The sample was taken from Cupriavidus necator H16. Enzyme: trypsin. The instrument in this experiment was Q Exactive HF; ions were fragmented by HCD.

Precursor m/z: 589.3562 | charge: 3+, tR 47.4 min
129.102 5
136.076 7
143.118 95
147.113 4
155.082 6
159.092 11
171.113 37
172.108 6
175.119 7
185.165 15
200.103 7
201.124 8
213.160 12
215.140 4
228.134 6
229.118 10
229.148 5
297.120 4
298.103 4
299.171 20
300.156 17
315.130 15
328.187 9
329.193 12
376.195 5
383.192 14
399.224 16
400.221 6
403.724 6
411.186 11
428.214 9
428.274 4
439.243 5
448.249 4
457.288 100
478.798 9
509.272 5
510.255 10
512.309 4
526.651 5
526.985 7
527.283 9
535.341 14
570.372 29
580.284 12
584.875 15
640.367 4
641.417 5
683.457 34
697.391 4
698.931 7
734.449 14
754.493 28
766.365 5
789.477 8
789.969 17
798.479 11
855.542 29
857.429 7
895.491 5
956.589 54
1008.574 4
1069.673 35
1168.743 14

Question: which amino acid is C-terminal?
Lysine, K.

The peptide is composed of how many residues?
The peptide is 17 residues long.

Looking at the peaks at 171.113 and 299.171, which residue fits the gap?
The gap equals 128.058 and corresponds to glutamine (Q), which has a residue mass of 128.059.

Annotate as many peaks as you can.
457.288: y4; 143.118: a2; 956.589: y9; 171.113: b2; 1069.673: y10; 683.457: y6; 570.372: y5; 855.542: y8; 754.493: y7; 299.171: b3; 300.156: internal-ADI; 789.969: y15-NH3 2+; 399.224: internal-ADIV; 185.165: internal-IV-CO; 315.130: internal-QAD; 584.875: y11 2+; 1168.743: y11; 734.449: y14 2+; 535.341: y10 2+; 213.160: internal-IV; 798.479: y15 2+; 229.118: internal-DI; 428.214: internal-QADI; 328.187: internal-DIV; 478.798: y9 2+; 201.124: internal-DI-CO; 789.477: y15-H2O 2+; 698.931: y13 2+; 200.103: internal-QA; 228.134: internal-VQ; 172.108: y3-NH3 2+; 155.082: internal-PG; 129.102: y1-H2O; 641.417: y12 2+; 229.148: y4 2+; 697.391: b7; 147.113: y1; 215.140: internal-IT; 428.274: y8 2+

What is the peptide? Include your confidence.
AVQADIVITTALIPGRK, probability 99%

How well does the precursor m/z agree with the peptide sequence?
Compared with the calculated m/z (589.3560), the error amounts to +0.3 ppm.

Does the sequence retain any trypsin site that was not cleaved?
Yes: after R16 (1 in all).

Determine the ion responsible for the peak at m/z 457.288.
It is y4 at m/z 457.288: the last 4 residues (PGRK), charge 1+.